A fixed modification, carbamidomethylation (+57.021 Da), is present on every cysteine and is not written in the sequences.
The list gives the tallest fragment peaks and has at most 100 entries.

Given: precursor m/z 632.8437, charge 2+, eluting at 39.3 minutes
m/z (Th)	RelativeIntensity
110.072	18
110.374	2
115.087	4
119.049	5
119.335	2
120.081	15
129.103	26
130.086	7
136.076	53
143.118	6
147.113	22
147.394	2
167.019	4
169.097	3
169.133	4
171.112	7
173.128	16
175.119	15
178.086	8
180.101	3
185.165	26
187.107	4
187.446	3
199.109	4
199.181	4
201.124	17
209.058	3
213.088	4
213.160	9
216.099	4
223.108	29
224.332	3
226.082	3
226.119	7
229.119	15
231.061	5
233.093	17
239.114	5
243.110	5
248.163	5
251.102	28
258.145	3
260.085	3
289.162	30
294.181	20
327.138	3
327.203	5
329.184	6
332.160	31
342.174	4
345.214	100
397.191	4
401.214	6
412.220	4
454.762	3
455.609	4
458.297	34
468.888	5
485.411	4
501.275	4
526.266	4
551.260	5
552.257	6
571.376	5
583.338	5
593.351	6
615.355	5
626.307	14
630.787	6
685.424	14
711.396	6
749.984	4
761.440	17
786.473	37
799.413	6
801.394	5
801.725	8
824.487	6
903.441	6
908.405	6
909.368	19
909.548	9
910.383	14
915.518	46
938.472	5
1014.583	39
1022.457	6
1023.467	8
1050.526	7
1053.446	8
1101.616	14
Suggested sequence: YSVETNILPTK
Probability: 99%
Elemental formula: C57H93N13O19
Calculated mass: 1263.6711 Da
Intensity explained: 55%
Cleavages seen: 9 of 10
Residues the ladder does not order: N6-I7
Fragment assignments: 147.113: y1 +K | 248.163: y2 +T | 345.214: y3 +P | 458.297: y4 +L | 685.424: y6 +NI | 786.473: y7 +T | 915.518: y8 +E | 1014.583: y9 +V | 1101.616: y10 +S | 251.102: b2 +YS | 129.103: y1-H2O | 130.086: y1-NH3 | 327.203: y3-H2O | 233.093: b2-H2O | 332.160: b3-H2O | 903.441: b8-NH3 | 223.108: a2 | 169.097: internal-SV-H2O | 171.112: internal-PT-CO | 187.107: internal-SV | 199.109: internal-PT | 201.124: internal-VE-CO | 216.099: internal-TN | 229.119: internal-VE | 329.184: internal-TNI | 136.076: imm. Y

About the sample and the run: Species: Homo sapiens. Fragmentation: HCD.